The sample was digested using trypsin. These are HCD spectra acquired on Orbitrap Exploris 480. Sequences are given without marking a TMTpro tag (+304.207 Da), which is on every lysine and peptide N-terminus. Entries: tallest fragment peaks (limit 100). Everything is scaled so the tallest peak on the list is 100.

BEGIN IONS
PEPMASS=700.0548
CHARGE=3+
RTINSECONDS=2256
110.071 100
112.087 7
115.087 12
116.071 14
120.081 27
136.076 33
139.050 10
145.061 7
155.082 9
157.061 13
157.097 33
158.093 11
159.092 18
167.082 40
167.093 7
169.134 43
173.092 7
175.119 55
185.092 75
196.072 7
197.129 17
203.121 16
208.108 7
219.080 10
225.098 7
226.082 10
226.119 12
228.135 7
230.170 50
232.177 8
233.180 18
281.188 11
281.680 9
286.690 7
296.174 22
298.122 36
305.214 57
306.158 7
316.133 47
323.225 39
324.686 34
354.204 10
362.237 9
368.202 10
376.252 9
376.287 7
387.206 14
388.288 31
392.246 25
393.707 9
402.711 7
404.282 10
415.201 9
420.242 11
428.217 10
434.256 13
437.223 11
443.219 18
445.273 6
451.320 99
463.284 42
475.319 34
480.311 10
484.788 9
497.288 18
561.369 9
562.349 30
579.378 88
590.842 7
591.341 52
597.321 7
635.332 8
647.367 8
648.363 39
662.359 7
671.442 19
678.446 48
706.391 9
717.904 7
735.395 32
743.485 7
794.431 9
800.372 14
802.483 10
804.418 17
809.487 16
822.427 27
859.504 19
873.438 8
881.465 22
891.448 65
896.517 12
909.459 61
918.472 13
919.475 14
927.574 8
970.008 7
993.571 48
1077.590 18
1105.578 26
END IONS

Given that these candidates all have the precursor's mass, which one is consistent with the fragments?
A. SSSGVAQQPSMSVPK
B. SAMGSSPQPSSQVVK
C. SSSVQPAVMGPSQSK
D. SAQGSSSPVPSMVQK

The answer is D, SAQGSSSPVPSMVQK.

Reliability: 0.99
Fragment annotation:
y1 451.32
y2 579.38
y3 678.45
y4 809.49
y5 896.52
y6 993.57
y6^2+ 497.29
b1 392.25
b2 463.28
b3 591.34
b4 648.36
b5 735.40
b6 822.43
b7 909.46
b9 1105.58
y2-18 561.37
y2-17 562.35
y2-17^2+ 281.68
b2-18 445.27
b6-18 804.42
b7-18 891.45
a6 794.43
a7 881.47
a9 1077.59
int(PSM-18) 298.12
int(PSM) 316.13
int(VPSM) 415.20
cleaved tag 305.21